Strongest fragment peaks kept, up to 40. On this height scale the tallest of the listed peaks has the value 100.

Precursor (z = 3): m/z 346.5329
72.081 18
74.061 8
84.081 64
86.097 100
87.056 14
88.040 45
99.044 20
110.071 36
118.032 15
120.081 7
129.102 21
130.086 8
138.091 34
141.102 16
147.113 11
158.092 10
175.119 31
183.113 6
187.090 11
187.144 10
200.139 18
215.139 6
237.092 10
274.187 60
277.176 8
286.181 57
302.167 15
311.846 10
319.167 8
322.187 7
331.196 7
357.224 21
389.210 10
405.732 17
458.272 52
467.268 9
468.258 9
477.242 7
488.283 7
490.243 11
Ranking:
- NLH(cam)KVDVR	weak
- NLHK(cam)VDVR	very weak
Precursor neutral mass: 1036.577 Da
Labelled peaks, assuming the first:
ion	m/z
immonium V	72.081
immonium K-NH3	84.081
immonium L/I	86.097
a1	87.056
immonium D	88.040
immonium H	110.071
y1-NH3	158.092
y1	175.119
a2	200.139
y2	274.187
y3	389.210
y6++	405.732
y4	488.283

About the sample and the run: Recorded for this sample: method: data-dependent acquisition. Proteins were subjected to digestion with trypsin. Which fragmentation method? HCD.